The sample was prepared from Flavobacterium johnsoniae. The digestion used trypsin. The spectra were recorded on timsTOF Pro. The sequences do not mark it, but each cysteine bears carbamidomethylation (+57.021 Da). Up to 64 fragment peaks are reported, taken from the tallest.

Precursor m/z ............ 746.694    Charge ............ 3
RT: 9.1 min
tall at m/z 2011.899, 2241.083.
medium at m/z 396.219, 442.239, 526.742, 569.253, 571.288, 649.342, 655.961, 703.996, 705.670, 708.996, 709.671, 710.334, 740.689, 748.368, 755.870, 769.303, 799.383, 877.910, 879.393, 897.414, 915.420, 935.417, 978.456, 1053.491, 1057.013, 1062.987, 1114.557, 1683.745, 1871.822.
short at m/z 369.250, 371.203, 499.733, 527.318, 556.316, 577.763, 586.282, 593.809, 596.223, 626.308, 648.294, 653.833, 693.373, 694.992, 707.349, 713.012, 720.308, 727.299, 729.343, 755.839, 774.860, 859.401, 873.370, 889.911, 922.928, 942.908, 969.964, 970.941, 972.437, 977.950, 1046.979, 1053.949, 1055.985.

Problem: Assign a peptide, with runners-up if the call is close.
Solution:
- ILAADAHGAHGTAHGESAEASHK (0.99)

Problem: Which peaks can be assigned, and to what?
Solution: b4 = 369.250, y3 = 371.203, y4 = 442.239, y10²⁺ = 526.742, y5 = 571.288, b13²⁺ = 593.809, y22³⁺ = 708.996, y7 = 729.343, prec-H2O³⁺ = 740.689, y18²⁺ = 877.910, b19-H2O²⁺ = 889.911, y9-H2O = 897.414, y9 = 915.420, y19²⁺ = 935.417, y20²⁺ = 970.941, b21²⁺ = 977.950, b21²⁺ M+1 = 978.456, y22²⁺ = 1062.987, y17 = 1683.745, y21 = 2011.899